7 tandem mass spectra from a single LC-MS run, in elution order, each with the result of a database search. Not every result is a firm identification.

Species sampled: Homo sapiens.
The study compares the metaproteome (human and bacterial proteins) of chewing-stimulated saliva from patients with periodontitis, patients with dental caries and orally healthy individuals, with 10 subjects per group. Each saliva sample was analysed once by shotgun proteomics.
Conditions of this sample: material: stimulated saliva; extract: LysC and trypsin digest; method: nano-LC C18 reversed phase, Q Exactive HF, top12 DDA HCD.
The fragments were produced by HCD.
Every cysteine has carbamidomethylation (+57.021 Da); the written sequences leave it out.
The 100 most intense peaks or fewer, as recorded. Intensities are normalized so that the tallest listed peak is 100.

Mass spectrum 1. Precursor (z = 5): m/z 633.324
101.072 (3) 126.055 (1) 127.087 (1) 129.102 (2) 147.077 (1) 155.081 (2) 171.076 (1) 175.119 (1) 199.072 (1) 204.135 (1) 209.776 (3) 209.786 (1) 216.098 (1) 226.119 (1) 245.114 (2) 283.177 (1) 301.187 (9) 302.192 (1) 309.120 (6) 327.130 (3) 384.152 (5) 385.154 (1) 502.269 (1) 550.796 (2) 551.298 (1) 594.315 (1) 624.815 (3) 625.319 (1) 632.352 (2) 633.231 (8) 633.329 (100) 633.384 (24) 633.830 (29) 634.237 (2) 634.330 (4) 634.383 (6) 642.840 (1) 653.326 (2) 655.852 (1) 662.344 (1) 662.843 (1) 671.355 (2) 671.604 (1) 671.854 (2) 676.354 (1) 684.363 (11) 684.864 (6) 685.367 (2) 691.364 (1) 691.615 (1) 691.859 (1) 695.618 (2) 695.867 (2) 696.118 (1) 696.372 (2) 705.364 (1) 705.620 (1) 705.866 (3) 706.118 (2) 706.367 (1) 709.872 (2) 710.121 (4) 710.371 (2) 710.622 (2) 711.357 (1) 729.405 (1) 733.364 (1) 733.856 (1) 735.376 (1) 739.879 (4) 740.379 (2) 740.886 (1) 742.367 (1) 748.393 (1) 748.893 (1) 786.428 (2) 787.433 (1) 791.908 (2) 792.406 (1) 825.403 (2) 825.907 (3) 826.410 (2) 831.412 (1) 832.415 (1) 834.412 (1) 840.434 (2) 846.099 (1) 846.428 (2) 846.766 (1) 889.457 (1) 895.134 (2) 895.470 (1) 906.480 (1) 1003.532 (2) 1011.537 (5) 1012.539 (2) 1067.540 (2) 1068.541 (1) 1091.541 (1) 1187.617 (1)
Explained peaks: 204.135 (y2 +GK) | 301.187 (y3 +P) | 729.405 (y7) | 786.428 (y8 +G) | 1011.537 (y10 +PQ) | 655.852 (y13++ +GNK) | 684.363 (y14++ +G) | 748.393 (y15++ +Q) | 791.908 (y16++ +S) | 840.434 (y17++ +P) | 199.072 (b2 +(pyro)-QS) | 327.130 (b3 +Q) | 384.152 (b4 +G) | 831.412 (b8) | 742.367 (b15++) | 834.412 (b17++ +PS) | 129.102 (y1-H2O) | 283.177 (y3-H2O) | 739.879 (y15-NH3++) | 309.120 (b3-H2O) | 733.364 (b15-H2O++) | 733.856 (b15-NH3++) | 825.403 (b17-H2O++) | 171.076 (a2) | 127.087 (GP-CO internal) | 155.081 (GP internal) | 216.098 (SQ internal) | 226.119 (PQ internal) | 633.384 (PPRPGK internal) | 101.072 (imm(Q)) | 302.192 (y3 iso1) | 385.154 (b4 iso1) | 684.864 (y14++ iso1) | 685.367 (y14++ iso2) | 740.379 (y15-NH3++ iso1) | 740.886 (y15-NH3++ iso2) | 748.893 (y15++ iso1) | 787.433 (y8 iso1) | 792.406 (y16++ iso1) | 825.907 (b17-H2O++ iso1) | 826.410 (b17-H2O++ iso2) | 832.415 (b8 iso1) | 1012.539 (y10 iso1)
Shortlist: {"(pyro)-QSQGPPPRPGKPEGSPSQGGNKPQGPPPHPGK": "almost certain"}

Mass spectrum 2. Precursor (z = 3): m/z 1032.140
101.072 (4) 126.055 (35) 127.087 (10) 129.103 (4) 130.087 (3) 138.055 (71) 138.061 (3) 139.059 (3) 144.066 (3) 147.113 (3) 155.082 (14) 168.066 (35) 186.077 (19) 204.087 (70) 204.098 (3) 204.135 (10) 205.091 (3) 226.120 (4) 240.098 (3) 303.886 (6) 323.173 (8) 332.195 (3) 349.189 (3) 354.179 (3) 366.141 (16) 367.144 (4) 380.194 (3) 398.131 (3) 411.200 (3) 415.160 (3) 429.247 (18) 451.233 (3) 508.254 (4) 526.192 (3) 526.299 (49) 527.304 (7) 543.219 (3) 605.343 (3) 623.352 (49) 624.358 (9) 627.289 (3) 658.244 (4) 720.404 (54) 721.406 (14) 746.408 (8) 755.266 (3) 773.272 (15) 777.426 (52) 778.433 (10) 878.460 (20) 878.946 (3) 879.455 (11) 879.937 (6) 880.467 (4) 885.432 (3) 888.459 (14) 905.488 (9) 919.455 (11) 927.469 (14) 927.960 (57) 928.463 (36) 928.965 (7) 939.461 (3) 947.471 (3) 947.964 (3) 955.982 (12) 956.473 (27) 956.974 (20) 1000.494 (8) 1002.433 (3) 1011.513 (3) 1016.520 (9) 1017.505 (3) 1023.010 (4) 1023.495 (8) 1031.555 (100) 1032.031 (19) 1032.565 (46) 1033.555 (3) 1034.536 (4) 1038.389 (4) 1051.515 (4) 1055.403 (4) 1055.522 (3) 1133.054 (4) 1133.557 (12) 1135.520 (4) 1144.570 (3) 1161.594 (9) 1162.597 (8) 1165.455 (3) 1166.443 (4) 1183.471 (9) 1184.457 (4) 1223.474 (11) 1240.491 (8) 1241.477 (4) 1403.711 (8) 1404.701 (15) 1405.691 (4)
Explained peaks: 147.113 (y1 +K) | 204.135 (y2 +G) | 332.195 (y3 +Q) | 429.247 (y4 +P) | 526.299 (y5 +P) | 623.352 (y6 +P) | 720.404 (y7 +P) | 777.426 (y8 +G) | 905.488 (y9 +Q) | 1161.594 (y11 +QQ) | 1403.711 (y14 +GGQ) | 878.946 (y17++ +PQQ) | 927.469 (y18++ +P) | 955.982 (y19++ +G) | 415.160 (b5) | 543.219 (b6 +Q) | 658.244 (b7 +D) | 773.272 (b8 +D) | 1055.403 (b11 +GPQ) | 1183.471 (b12 +Q) | 1240.491 (b13 +G) | 129.103 (y1-H2O) | 130.087 (y1-NH3) | 888.459 (y9-NH3) | 1016.520 (y10-NH3) | 1144.570 (y11-NH3) | 947.471 (y19-NH3++) | 398.131 (b5-NH3) | 526.192 (b6-NH3) | 755.266 (b8-H2O) | 1038.389 (b11-NH3) | 1165.455 (b12-H2O) | 1166.443 (b12-NH3) | 1223.474 (b13-NH3) | 101.072 (a2) | 127.087 (GP-CO internal) | 155.082 (GP internal) | 226.120 (PQ internal) | 323.173 (PPQ internal) | 349.189 (GPPP internal) | 354.179 (PQQ internal) | 380.194 (QGPP internal) | 411.200 (GPQQ internal) | 451.233 (PPQQ internal) | 508.254 (PQQGP internal) | 527.304 (y5 iso1) | 624.358 (y6 iso1) | 721.406 (y7 iso1) | 778.433 (y8 iso1) | 879.455 (y17++ iso1) | 1162.597 (y11 iso1)
Shortlist: {"AGDGNQDDGPQQGPPQQGGQQQQGPPPPQGK as its M+1 isotope": "less likely", "AGDGNQDDGPQQGPPQQGGQQQ(deam)QGPPPPQGK": "less likely", "AGDGNQDDGPQQGPPQQ(deam)GGQQQQGPPPPQGK": "less likely", "AGDGNQDDGPQQGPPQQGGQ(deam)QQQGPPPPQGK": "less likely"}

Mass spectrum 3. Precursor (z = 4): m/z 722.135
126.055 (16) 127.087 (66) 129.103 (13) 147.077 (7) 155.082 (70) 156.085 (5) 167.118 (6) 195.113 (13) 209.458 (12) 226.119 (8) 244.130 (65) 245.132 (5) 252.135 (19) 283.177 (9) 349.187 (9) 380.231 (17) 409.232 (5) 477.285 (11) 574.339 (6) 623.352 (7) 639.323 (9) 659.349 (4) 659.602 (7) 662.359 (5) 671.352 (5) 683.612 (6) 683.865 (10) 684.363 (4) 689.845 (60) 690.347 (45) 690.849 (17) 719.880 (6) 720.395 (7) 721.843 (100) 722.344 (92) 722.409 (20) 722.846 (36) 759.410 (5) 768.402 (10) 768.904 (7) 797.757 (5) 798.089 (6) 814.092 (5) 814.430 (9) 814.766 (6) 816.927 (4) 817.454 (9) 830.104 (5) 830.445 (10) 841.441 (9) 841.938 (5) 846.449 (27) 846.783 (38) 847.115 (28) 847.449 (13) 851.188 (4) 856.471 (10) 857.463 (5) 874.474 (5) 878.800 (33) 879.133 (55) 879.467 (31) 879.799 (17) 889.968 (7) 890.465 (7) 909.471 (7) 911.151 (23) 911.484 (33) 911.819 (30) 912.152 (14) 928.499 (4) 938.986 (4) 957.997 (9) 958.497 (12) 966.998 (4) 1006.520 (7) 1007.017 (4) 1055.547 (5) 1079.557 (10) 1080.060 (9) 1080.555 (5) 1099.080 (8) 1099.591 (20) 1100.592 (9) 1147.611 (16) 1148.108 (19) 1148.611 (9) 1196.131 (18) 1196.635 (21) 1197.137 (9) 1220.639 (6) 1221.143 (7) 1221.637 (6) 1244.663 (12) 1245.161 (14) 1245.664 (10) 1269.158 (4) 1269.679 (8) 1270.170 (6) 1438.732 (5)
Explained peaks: 623.352 (y6) | 720.395 (y7 +P) | 817.454 (y8 +P) | 409.232 (y8++) | 958.497 (y20++) | 1220.639 (y25++) | 814.092 (y25+++) | 1269.158 (y26++ +P) | 846.449 (y26+++) | 878.800 (y27+++ +P) | 659.349 (y27++++) | 911.151 (y28+++ +P) | 683.612 (y28++++) | 155.082 (b2 +GP) | 252.135 (b3 +P) | 349.187 (b4 +P) | 856.471 (b9) | 957.997 (b20++) | 129.103 (y1-H2O) | 127.087 (a2) | 283.177 (PKG internal) | 380.231 (PKGP internal) | 477.285 (PKGPP internal) | 574.339 (PKGPPP internal) | 156.085 (b2 iso1) | 659.602 (y27++++ iso1) | 683.865 (y28++++ iso1) | 814.430 (y25+++ iso1) | 814.766 (y25+++ iso2) | 846.783 (y26+++ iso1) | 847.115 (y26+++ iso2) | 847.449 (y26+++ iso3) | 879.133 (y27+++ iso1) | 879.467 (y27+++ iso2) | 879.799 (y27+++ iso3) | 911.484 (y28+++ iso1) | 911.819 (y28+++ iso2) | 912.152 (y28+++ iso3) | 1221.143 (y25++ iso1) | 1221.637 (y25++ iso2)
Shortlist: {"GPPPPGQPKNGGQ(deam)PPPGQPKGPPPPPGQPK": "less likely", "GPPPPGQPKN(deam)GGQPPPGQPKGPPPPPGQPK": "less likely", "GPPPPGQPKNGGQPPPGQ(deam)PKGPPPPPGQPK": "less likely"}
Positional isomers that this scan does not fully resolve.

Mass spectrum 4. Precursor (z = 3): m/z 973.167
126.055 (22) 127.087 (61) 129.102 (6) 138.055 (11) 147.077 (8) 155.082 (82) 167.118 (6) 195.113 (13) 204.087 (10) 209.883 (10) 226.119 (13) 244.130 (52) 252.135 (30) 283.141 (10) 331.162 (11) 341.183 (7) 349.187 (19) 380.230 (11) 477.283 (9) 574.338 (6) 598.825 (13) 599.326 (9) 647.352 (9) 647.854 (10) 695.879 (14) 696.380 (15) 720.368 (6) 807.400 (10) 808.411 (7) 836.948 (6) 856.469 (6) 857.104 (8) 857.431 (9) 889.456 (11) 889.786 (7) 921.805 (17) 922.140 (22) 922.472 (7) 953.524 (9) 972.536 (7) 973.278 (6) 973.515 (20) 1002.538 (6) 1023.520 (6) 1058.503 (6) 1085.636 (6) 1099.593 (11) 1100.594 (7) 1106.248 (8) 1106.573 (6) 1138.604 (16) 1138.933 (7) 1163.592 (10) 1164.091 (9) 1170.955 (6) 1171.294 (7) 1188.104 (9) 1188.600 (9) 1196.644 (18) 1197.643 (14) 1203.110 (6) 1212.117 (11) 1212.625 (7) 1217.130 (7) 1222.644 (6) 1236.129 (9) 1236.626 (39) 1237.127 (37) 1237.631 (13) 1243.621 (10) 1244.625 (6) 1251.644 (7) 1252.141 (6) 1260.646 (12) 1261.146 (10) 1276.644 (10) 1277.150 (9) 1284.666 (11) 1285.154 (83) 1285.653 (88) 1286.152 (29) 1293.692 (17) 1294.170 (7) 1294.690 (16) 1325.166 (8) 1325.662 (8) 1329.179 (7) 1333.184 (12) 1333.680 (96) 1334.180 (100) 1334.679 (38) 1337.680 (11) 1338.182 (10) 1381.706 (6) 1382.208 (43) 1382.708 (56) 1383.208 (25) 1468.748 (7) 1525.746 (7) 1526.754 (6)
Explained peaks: 147.077 (y1 +Q) | 244.130 (y2 +P) | 331.162 (y3 +S) | 1188.104 (y24++) | 1236.626 (y25++ +P) | 1285.154 (y26++ +P) | 1333.680 (y27++ +P) | 889.456 (y27+++) | 1382.208 (y28++ +P) | 921.805 (y28+++) | 155.082 (b2 +GP) | 252.135 (b3 +P) | 349.187 (b4 +P) | 1294.170 (b27++) | 1337.680 (b28++ +S) | 226.119 (y2-H2O) | 1276.644 (y26-NH3++) | 1325.166 (y27-NH3++) | 1284.666 (b14-NH3) | 1002.538 (b21-H2O++) | 127.087 (a2) | 167.118 (PP-CO internal) | 195.113 (PP internal) | 283.141 (PQG internal) | 380.230 (PPGK internal) | 477.283 (PPPGK internal) | 574.338 (PPPPGK internal) | 889.786 (y27+++ iso1) | 922.140 (y28+++ iso1) | 922.472 (y28+++ iso2) | 1188.600 (y24++ iso1) | 1237.127 (y25++ iso1) | 1237.631 (y25++ iso2) | 1277.150 (y26-NH3++ iso1) | 1285.653 (y26++ iso1) | 1286.152 (y26++ iso2) | 1325.662 (y27-NH3++ iso1) | 1334.180 (y27++ iso1) | 1334.679 (y27++ iso2) | 1338.182 (b28++ iso1) | 1382.708 (y28++ iso1) | 1383.208 (y28++ iso2)
Shortlist: {"GPPPPPPGKPQGPPPQGGRPQGPPQ(deam)GQSPQ": "about even", "GPPPPPPGKPQGPPPQGGRPQGPPQGQ(deam)SPQ": "less likely", "GPPPPPPGKPQGPPPQGGRPQ(deam)GPPQGQSPQ": "less likely"}
Positional isomers that this scan does not fully resolve.

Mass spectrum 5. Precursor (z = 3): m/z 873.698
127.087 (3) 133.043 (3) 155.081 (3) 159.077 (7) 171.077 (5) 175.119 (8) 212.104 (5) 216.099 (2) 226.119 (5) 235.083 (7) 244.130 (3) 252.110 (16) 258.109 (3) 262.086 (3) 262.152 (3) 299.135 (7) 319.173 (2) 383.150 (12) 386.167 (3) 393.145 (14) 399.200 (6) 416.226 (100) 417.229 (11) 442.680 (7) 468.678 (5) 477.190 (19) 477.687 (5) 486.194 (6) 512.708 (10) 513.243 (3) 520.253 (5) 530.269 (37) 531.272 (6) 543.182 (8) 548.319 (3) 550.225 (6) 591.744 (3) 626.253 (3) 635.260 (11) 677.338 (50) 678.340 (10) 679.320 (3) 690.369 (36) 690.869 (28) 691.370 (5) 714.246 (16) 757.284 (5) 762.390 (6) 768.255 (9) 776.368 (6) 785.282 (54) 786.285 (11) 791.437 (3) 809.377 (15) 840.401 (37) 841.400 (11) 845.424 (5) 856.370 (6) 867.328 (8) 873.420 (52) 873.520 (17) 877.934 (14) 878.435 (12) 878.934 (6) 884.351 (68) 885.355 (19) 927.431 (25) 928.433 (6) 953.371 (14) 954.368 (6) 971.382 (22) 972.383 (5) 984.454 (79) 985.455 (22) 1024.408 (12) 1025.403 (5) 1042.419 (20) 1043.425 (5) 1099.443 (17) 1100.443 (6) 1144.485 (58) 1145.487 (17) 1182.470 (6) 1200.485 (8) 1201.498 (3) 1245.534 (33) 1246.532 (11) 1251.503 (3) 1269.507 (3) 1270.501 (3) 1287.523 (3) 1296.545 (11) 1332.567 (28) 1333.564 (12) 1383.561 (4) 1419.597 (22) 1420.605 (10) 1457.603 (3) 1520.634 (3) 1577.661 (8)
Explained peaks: 175.119 (y1 +R) | 262.152 (y2 +S) | 319.173 (y3 +G) | 416.226 (y4 +P) | 530.269 (y5 +N) | 677.338 (y6 +F) | 840.401 (y7 +Y) | 927.431 (y8 +S) | 984.454 (y9 +G) | 1144.485 (y10 +C) | 1245.534 (y11 +T) | 1332.567 (y12 +S) | 1419.597 (y13 +S) | 1520.634 (y14 +T) | 1577.661 (y15 +G) | 252.110 (b2 +NH) | 383.150 (b3 +M) | 543.182 (b4 +C) | 714.246 (b6 +GN) | 785.282 (b7 +A) | 393.145 (b7++) | 884.351 (b8 +V) | 442.680 (b8++) | 971.382 (b9 +S) | 486.194 (b9++) | 1042.419 (b10 +A) | 1099.443 (b11 +G) | 550.225 (b11++) | 1200.485 (b12 +T) | 1287.523 (b13 +S) | 399.200 (y4-NH3) | 513.243 (y5-NH3) | 235.083 (b2-NH3) | 768.255 (b7-NH3) | 867.328 (b8-NH3) | 953.371 (b9-H2O) | 477.190 (b9-H2O++) | 1024.408 (b10-H2O) | 512.708 (b10-H2O++) | 1182.470 (b12-H2O) | 591.744 (b12-H2O++) | 1269.507 (b13-H2O) | 1270.501 (b13-NH3) | 635.260 (b13-H2O++) | 1457.603 (b15-H2O) | 757.284 (a7) | 127.087 (PG-CO internal) | 155.081 (PG internal) | 159.077 (SA internal) | 212.104 (NP internal) | 216.099 (SAG internal) | 262.086 (TC internal) | 133.043 (imm(C(cam))) | 417.229 (y4 iso1) | 477.687 (b9-H2O++ iso1) | 531.272 (y5 iso1) | 678.340 (y6 iso1) | 786.285 (b7 iso1) | 841.400 (y7 iso1) | 885.355 (b8 iso1) | 928.433 (y8 iso1) | 954.368 (b9-H2O iso1) | 972.383 (b9 iso1) | 985.455 (y9 iso1) | 1025.403 (b10-H2O iso1) | 1043.425 (b10 iso1) | 1100.443 (b11 iso1) | 1145.487 (y10 iso1) | 1201.498 (b12 iso1) | 1246.532 (y11 iso1) | 1333.564 (y12 iso1) | 1420.605 (y13 iso1)
Shortlist: {"NHMCGNAVSAGTSSTCGSYFNPGSR": "almost certain"}

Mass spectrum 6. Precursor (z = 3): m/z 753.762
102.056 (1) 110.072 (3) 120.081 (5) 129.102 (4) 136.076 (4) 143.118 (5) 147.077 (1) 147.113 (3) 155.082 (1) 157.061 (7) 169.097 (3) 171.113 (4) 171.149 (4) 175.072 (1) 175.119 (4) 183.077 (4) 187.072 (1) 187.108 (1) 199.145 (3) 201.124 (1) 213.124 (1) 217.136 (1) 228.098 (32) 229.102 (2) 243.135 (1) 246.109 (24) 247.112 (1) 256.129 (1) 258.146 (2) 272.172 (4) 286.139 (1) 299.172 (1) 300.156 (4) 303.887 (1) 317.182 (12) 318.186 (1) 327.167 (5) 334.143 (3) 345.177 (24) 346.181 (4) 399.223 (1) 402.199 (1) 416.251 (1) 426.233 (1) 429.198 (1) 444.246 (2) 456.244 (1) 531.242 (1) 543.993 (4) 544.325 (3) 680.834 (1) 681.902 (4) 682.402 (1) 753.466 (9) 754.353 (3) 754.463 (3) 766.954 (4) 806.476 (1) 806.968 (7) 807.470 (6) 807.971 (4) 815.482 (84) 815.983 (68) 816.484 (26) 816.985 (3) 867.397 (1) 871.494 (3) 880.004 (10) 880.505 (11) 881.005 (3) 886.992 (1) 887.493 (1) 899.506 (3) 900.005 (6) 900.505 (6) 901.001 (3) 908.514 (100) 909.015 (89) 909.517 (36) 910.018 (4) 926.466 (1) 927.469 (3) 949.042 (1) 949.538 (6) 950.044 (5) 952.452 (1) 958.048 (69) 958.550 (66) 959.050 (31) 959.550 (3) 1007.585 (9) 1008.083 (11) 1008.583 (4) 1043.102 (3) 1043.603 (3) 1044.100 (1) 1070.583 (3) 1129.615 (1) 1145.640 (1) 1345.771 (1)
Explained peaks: 175.119 (y1 +R) | 272.172 (y2 +P) | 681.902 (y12++) | 766.954 (y14++ +GI) | 815.482 (y15++ +P) | 880.004 (y16++ +E) | 908.514 (y17++ +G) | 958.048 (y18++ +V) | 1007.585 (y19++ +V) | 1043.102 (y20++ +A) | 175.072 (b2 +SS) | 246.109 (b3 +A) | 345.177 (b4 +V) | 444.246 (b5 +V) | 1345.771 (y12-NH3) | 806.476 (y15-H2O++) | 806.968 (y15-NH3++) | 871.494 (y16-NH3++) | 899.506 (y17-H2O++) | 900.005 (y17-NH3++) | 949.042 (y18-H2O++) | 949.538 (y18-NH3++) | 157.061 (b2-H2O) | 228.098 (b3-H2O) | 327.167 (b4-H2O) | 426.233 (b5-H2O) | 147.077 (a2) | 317.182 (a4) | 416.251 (a5) | 143.118 (AV-CO internal) | 155.082 (PG internal) | 171.113 (AV internal) | 171.149 (VV-CO internal) | 187.072 (GE internal) | 199.145 (VV internal) | 201.124 (TV internal) | 258.146 (SAV internal) | 286.139 (VGE internal) | 102.056 (imm(E)) | 110.072 (imm(H)) | 229.102 (b3-H2O iso1) | 247.112 (b3 iso1) | 318.186 (a4 iso1) | 346.181 (b4 iso1) | 682.402 (y12++ iso1) | 807.470 (y15-NH3++ iso1) | 807.971 (y15-NH3++ iso2) | 815.983 (y15++ iso1) | 816.484 (y15++ iso2) | 816.985 (y15++ iso3) | 880.505 (y16++ iso1) | 881.005 (y16++ iso2) | 900.505 (y17-NH3++ iso1) | 901.001 (y17-NH3++ iso2) | 909.015 (y17++ iso1) | 909.517 (y17++ iso2) | 910.018 (y17++ iso3) | 950.044 (y18-NH3++ iso1) | 958.550 (y18++ iso1) | 959.050 (y18++ iso2) | 959.550 (y18++ iso3) | 1008.083 (y19++ iso1) | 1008.583 (y19++ iso2) | 1043.603 (y20++ iso1) | 1044.100 (y20++ iso2)
Shortlist: {"SSAVVGEPGITVTHLAVNRVPR": "highly likely"}

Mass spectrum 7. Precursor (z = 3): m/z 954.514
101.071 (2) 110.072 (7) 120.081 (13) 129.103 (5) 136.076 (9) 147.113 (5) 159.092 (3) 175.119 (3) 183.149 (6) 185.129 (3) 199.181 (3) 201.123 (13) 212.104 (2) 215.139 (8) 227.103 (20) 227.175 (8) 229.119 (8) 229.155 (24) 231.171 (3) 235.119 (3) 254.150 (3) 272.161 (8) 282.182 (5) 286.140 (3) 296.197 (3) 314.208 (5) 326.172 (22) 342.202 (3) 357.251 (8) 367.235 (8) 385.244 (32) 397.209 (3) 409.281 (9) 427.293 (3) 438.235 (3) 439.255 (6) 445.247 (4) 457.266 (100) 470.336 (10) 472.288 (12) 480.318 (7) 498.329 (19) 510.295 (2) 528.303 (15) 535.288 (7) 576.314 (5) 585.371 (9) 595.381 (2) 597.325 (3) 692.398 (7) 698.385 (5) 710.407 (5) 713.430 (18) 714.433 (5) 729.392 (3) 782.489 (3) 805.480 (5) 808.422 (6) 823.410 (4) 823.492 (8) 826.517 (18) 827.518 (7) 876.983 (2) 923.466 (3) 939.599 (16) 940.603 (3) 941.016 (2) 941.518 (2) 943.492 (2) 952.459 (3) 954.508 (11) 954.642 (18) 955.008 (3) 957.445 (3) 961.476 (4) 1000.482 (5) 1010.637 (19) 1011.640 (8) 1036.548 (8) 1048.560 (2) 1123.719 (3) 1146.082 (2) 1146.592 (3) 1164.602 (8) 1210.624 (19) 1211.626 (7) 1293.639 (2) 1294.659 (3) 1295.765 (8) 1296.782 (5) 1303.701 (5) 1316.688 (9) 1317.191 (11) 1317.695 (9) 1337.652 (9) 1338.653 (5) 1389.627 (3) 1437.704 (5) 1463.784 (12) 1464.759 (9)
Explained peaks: 229.155 (y2 +PI) | 472.288 (y4 +SR) | 585.371 (y5 +L) | 713.430 (y6 +Q) | 826.517 (y7 +L) | 939.599 (y8 +L) | 1010.637 (y9 +A) | 1123.719 (y10 +I) | 1295.765 (y12 +GD) | 229.119 (b2 +DI) | 342.202 (b3 +I) | 439.255 (b4 +P) | 576.314 (b5 +H) | 923.466 (b8 +PSY) | 1036.548 (b9 +L) | 1164.602 (b10 +Q) | 1293.639 (b11 +E) | 1437.704 (b13 +GS) | 961.476 (b18++) | 1316.688 (b24++) | 952.459 (b18-H2O++) | 201.123 (a2) | 314.208 (a3) | 286.140 (GDI internal) | 101.071 (imm(Q)) | 110.072 (imm(H)) | 136.076 (imm(Y)) | 714.433 (y6 iso1) | 827.518 (y7 iso1) | 940.603 (y8 iso1) | 1011.640 (y9 iso1) | 1317.191 (b24++ iso1) | 1317.695 (b24++ iso2)
Shortlist: {"DIIPHPSYLQEGSQGDIALLQLSRPI as its M+1 isotope": "highly likely"}